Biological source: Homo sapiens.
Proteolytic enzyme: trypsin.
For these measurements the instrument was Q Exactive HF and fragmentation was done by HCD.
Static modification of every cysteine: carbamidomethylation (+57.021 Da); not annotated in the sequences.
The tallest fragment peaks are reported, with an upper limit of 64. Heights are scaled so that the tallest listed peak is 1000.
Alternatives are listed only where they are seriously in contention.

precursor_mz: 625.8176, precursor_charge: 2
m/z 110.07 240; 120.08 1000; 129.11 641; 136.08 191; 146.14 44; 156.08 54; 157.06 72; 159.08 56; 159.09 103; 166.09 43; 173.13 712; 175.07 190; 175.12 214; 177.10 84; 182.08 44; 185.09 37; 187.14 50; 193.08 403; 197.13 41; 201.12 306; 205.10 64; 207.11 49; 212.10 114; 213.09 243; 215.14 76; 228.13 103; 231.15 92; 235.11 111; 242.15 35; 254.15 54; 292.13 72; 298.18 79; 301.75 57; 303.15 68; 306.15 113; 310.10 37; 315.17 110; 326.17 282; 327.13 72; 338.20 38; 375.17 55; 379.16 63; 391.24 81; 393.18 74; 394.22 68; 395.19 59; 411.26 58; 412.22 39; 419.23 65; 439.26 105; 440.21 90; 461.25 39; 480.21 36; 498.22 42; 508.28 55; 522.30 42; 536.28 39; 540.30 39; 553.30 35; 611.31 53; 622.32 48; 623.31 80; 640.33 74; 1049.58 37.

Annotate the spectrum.
F immonium = 120.08; int(TG) = 159.08; a2 = 173.13; y2-H2O = 175.07; int(GF-CO) = 177.10; int(PD-CO) = 185.09; int(IT-CO) = 187.14; y2 = 193.08; int(IT-H2O) = 197.13; b2 = 201.12; int(GF) = 205.10; int(FS-CO) = 207.11; int(NP) = 212.10; int(PD) = 213.09; int(IT) = 215.14; int(LN) = 228.13; int(FS) = 235.11; int(GFS) = 292.13; int(TGF) = 306.15; b3 = 315.17; int(PDI) = 326.17; int(NPD) = 327.13; y4-H2O = 379.16; int(TGFS) = 393.18; b4-NH3 = 395.19; b4 = 412.22; int(ITGF) = 419.23; int(PDII) = 439.26; y5-H2O = 480.21; y5 = 498.22; int(PDIIT) = 540.30; y6 = 611.31; b6-H2O = 622.32; b6-NH3 = 623.31; b6 = 640.33

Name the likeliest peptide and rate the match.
{"SLNPDIITGFSS": 0.99}

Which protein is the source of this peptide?
NADH-ubiquinone oxidoreductase chain 4 (MT-ND4, P03905), residues 448 to 459.